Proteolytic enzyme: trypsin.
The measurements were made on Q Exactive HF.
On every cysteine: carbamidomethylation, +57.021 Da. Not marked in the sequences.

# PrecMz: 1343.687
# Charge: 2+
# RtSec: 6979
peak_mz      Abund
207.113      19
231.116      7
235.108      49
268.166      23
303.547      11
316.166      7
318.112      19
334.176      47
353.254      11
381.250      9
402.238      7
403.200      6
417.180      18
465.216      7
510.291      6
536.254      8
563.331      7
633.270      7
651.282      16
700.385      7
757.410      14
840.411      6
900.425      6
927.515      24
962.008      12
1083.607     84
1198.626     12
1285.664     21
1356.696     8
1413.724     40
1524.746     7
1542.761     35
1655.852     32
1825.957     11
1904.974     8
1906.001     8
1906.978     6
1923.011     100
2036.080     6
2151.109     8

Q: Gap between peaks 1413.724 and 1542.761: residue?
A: They sit 129.037 apart, and that matches glutamate (E) (residue mass 129.043).

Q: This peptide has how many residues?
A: It has 26 residues.

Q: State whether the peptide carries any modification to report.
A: No, none.

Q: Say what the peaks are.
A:
- 563.331: y4
- 700.385: y5 +H
- 757.410: y6 +G
- 927.515: y8 +GL
- 1083.607: y10 +GV
- 1198.626: y11 +D
- 1285.664: y12 +S
- 1356.696: y13 +A
- 1413.724: y14 +G
- 1542.761: y15 +E
- 1655.852: y16 +I
- 1825.957: y18 +GL
- 1923.011: y19 +P
- 962.008: y19++
- 2036.080: y20 +L
- 2151.109: y21 +D
- 235.108: b2 +SF
- 334.176: b3 +V
- 465.216: b4 +M
- 536.254: b5 +A
- 651.282: b6 +D
- 1524.746: y15-H2O
- 316.166: b3-H2O
- 633.270: b6-H2O
- 900.425: b9-H2O
- 207.113: a2
- 231.116: internal VM
- 268.166: internal LPG
- 318.112: internal MAD
- 381.250: internal LPGL
- 417.180: internal VMAD
- 510.291: internal PGLIE

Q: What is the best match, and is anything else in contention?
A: SFVMADLPGLIEGASDGVGLGHQFLR
Probability correct: 99%

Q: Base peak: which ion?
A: Ion y19 is the peak at m/z 1923.011: the last 19 residues (PGLIEGASDGVGLGHQFLR), charge 1+.

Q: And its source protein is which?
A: GTPase Obg (obg, Q99TK9), residues 207 to 232.

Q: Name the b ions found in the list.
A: b2, b3, b4, b5 and b6.

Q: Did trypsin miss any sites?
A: Zero missed sites.